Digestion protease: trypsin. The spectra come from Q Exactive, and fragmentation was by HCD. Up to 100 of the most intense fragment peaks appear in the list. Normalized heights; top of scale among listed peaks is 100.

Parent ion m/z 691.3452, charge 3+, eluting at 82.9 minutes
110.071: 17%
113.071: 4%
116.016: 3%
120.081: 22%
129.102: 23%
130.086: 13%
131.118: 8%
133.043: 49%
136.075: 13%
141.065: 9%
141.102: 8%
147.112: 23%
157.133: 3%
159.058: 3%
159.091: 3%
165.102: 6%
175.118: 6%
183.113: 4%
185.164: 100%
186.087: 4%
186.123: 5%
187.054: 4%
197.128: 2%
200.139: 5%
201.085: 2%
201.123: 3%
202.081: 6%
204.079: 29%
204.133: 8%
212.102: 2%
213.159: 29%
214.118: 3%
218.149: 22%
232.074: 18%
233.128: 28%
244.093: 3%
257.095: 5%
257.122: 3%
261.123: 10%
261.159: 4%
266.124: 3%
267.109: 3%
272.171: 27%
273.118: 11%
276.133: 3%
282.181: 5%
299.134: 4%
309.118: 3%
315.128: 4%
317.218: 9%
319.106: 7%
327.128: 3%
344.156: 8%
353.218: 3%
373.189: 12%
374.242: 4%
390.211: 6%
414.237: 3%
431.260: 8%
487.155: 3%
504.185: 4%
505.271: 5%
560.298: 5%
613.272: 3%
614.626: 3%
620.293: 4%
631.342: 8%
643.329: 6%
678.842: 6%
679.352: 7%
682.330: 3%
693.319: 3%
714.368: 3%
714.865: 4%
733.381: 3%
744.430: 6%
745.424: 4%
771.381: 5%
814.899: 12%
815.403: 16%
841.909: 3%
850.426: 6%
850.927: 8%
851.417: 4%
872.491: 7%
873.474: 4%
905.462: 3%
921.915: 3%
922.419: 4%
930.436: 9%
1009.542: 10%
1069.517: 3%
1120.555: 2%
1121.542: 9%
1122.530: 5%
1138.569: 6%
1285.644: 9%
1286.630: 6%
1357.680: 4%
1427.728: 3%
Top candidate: VLC[Carbamidomethyl]ASNAAFEHQLAENVAK, probability 99%
Molecular formula: C89H142N26O29S
Error: -0.9 ppm
Intensity explained: 70%
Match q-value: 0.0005
Neutral mass: 2071.014 Da
Order not fixed by the main ion series: V1-L2
Fragment matches: imm. H 110.071; imm. F 120.081; y1-H2O 129.102; y1-NH3 130.086; imm. C(cam) 133.043; y1 147.112; a2 185.164; internal-NA 186.087; internal-NV-CO 186.123; y2-H2O 200.139; internal-AE 201.085; y2-NH3 201.123; internal-SN 202.081; internal-C[Carbamidomethyl]A-CO 204.079; b2 213.159; internal-NV 214.118; y2 218.149; internal-C[Carbamidomethyl]A 232.074; internal-EN 244.093; internal-NAA 257.122; internal-HQ 266.124; internal-EH 267.109; internal-ASN 273.118; internal-AEN 315.128; y3 317.218; internal-C[Carbamidomethyl]AS 319.106; internal-ASNA 344.156; b3 373.189; y4-NH3 414.237; y4 431.260; y9^2+ 505.271; y5 560.298; y6 631.342; y11^2+ 643.329; y12^2+ 678.842; y13^2+ 714.368; y13^2+ 13C 714.865; y7 744.430; y14^2+ 771.381; y15^2+ 814.899; y15^2+ 13C 815.403; y16-NH3^2+ 841.909; y16^2+ 850.426; y16^2+ 13C 850.927; y8 872.491; y17-NH3^2+ 921.915; y17-NH3^2+ 13C 922.419; y17^2+ 930.436; y9 1009.542; y10-H2O 1120.555; y10-NH3 1121.542; y10 1138.569; y11 1285.644; y13 1427.728